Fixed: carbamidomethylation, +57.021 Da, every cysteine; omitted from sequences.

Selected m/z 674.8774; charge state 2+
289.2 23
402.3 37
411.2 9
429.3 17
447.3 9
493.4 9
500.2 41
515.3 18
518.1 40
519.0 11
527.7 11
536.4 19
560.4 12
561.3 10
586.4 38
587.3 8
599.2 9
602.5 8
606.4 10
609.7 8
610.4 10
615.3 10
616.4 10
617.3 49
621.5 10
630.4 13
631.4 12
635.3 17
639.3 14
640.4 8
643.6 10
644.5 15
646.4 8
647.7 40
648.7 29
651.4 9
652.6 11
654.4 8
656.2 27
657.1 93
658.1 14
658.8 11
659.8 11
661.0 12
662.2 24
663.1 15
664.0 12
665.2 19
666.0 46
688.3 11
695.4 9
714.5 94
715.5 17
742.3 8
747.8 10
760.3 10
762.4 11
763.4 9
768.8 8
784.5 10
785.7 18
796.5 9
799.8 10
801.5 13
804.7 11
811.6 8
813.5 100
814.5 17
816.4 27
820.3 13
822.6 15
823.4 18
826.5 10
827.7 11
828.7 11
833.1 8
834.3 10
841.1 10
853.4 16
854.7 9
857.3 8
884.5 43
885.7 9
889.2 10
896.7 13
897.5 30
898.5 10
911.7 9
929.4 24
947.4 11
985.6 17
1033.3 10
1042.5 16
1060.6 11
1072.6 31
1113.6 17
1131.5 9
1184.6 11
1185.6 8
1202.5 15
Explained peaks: y3 = 289.2, y4 = 402.3, y5 = 515.3, y6 = 586.4, y7 = 714.5, y8 = 813.5, y9 = 884.5, y10 = 985.6, y10 2+ = 493.4, y11 = 1072.6, b6 = 635.3, b8 = 834.3, b9 = 947.4, b10 = 1060.6, y8-NH3 = 796.5, b4-H2O = 447.3, b6-H2O = 617.3, b8-H2O = 816.4, b9-H2O = 929.4, b10-H2O = 1042.5, b11-H2O = 1113.6, b12-H2O = 1184.6, parent-H2O 2+ = 666.0, y6 isotope = 587.3, y7 isotope = 715.5, y8 isotope = 814.5, y9 isotope = 885.7
Potential peptides:
* EFSTAVQALLAAK (firm, 99%)
Modified residues: none
Formula: C61H101N15O19
Calculated monoisotopic mass: 1347.7398 Da
Intensity explained: 41%
Bonds covered: 9 of 12
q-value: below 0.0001
Measured neutral mass: 1347.740 Da
Stretches of unproven order: E1-F2, A11-K13

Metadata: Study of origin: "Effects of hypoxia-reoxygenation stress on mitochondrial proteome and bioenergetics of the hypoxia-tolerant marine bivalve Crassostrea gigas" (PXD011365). The origin of the sample is Magallana gigas. Conditions of this sample: material: gill mitochondria; extract: phosphoprotein-enriched mitochondrial proteins. The protease here was trypsin. Fragment masses are of low resolution, good to about 0.5 m/z.